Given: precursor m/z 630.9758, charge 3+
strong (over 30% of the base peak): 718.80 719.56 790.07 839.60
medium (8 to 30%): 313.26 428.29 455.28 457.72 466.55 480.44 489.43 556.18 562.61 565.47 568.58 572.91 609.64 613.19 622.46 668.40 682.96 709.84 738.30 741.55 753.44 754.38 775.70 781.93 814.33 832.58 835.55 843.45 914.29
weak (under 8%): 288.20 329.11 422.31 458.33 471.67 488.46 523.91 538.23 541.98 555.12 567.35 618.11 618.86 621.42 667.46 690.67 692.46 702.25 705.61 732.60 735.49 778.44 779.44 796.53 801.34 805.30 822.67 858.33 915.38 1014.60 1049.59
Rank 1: NVVAATPNPLAGM[Oxidation]T[Phospho]PSVR (fairly confident, 95%)
PTMs: oxidation on M13 and phosphorylation on T14; Calculated mass: 1889.9070 Da
Peak assignments:
mz,ion
313.26,b3
422.31,y7 2+
455.28,b5
457.72,y8 2+
458.33,y4
480.44,b10-H2O 2+
489.43,b10 2+
538.23,b6-H2O
556.18,b6
562.61,y10 2+
668.40,y12 2+ or b14-H3PO4 2+
705.61,y14-H3PO4 2+
718.80,y13 2+
754.38,y14 2+
790.07,y15 2+
839.60,y16 2+
843.45,y7
914.29,y8
915.38,y8 isotope

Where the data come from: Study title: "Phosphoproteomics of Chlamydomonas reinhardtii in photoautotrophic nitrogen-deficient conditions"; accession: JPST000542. Recorded for this sample: organism: Chlamydomonas reinhardtii; material: cells; genotype: wild type; medium: photoautotrophic, nitrogen-deficient, air with 5% CO2. The protease used was trypsin. The mass spectrometer was LTQ Orbitrap. Fragment tolerance: 0.5 m/z.